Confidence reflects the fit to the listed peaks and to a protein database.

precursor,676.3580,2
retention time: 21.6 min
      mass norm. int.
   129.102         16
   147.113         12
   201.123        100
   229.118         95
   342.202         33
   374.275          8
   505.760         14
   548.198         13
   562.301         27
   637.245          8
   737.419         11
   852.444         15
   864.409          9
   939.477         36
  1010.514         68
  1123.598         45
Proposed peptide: DIIASDTFDKVK 99%
Mods: none; Chemical formula: C60H98N14O21; Monoisotopic mass: 1350.7031 Da; Precursor error: -1.2 ppm; Bond coverage: 7 of 11; Neutral mass: 1350.701 Da; Order not shown by the fragments: D1-I2, T7-D9, K10-V11
Interpreted peaks: 201.123 is a2, 229.118 is b2, 1010.514 is y9, 1123.598 is y10, 939.477 is y8, 342.202 is b3, 562.301 is y10^2, 129.102 is y1-H2O, 852.444 is y7, 505.760 is y9^2, 147.113 is y1, 737.419 is y6, 374.275 is y3

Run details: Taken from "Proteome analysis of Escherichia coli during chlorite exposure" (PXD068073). The analysed material came from Escherichia coli. Proteins were subjected to digestion with trypsin. The data come from Orbitrap Astral.